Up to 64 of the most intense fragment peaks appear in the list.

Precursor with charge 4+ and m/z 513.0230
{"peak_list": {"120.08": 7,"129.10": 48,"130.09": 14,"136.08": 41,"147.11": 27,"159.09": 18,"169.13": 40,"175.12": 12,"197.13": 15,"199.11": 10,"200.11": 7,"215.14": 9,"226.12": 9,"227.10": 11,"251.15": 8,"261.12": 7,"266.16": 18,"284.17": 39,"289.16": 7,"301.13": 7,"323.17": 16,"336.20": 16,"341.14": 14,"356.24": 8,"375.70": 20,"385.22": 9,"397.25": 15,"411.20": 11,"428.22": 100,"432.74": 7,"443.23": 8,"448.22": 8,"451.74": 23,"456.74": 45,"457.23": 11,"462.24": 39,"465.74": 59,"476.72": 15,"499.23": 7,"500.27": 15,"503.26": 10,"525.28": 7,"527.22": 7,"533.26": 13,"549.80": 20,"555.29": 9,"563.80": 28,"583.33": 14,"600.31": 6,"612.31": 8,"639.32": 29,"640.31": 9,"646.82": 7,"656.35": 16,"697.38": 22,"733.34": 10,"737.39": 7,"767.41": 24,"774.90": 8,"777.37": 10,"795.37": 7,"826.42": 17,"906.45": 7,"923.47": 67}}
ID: [+43.0058]-RLDPNKYPVPENWLHK
Match probability: 99%
Lower-ranked matches: none
Modified residues: carbamylation on the N-terminus
Formula: C94H141N27O25
Calculated monoisotopic mass: 2048.0592 Da
Mass error: +1.8 ppm
Backbone bonds with an ion: 13 of 15
From protein: Flap endonuclease 1 (FEN1, P39748)
Position in protein: 262-277
Protein's organism: Homo sapiens
Neutral mass: 2048.063 Da
Order not fixed by the main ion series: L2-D3, P8-V9
Marked peaks:
mz,ion
147.11,y1
284.17,y2
397.25,y3
583.33,y4
697.38,y5
826.42,y6
923.47,y7
462.24,y7++
200.11,b1
428.22,b3
525.28,b4
639.32,b5
767.41,b6
465.74,b7++
563.80,b9++
129.10,y1-H2O
130.09,y1-NH3
266.16,y2-H2O
906.45,y7-NH3
503.26,y8-NH3++
411.20,b3-NH3
375.70,b6-NH3++
456.74,b7-H2O++
457.23,b7-NH3++
555.29,b9-NH3++
169.13,internal-PV-CO
197.13,internal-PV
199.11,internal-PE-CO
227.10,internal-PE
251.15,internal-LH
261.12,internal-YP
301.13,internal-NW
341.14,internal-PEN
527.22,internal-PENW
600.31,internal-PNKYP
640.31,internal-PENWL
777.37,internal-PENWLH
136.08,immonium Y
159.09,immonium W

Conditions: Derived from Homo sapiens. The proteins underwent trypsin digestion. How were the ions fragmented? By HCD.